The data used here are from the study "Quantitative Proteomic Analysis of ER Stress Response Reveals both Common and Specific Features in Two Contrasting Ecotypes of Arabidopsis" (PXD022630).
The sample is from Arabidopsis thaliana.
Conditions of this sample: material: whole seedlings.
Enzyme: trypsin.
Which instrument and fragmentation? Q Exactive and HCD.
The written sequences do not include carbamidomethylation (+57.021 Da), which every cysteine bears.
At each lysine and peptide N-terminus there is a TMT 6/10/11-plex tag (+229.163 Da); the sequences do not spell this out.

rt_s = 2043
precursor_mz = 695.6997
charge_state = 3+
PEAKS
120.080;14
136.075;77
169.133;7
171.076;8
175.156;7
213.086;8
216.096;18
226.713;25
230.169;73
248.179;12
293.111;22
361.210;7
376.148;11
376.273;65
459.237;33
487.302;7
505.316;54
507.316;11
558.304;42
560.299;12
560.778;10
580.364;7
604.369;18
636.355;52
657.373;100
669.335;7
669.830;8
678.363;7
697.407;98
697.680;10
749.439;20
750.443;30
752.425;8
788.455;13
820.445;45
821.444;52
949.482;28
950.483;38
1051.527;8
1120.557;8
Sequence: NDVVYETSQALMEK
Confidence: 0.99
PTMs: only the fixed ones
Chemical formula: C85[13C]8H151N19[15N]2O30S
Error: -4.4 ppm
Matched intensity: 56%
Matched peaks: 136.075 imm(Y) | 216.096 internal-SQ | 230.169 intact tag | 293.111 internal-YE | 376.273 y1 | 459.237 b2 | 487.302 y2-H2O | 505.316 y2 | 558.304 b3 | 560.299 y8-NH3(2+) | 636.355 y3 | 657.373 b4 | 749.439 y4 | 949.482 b6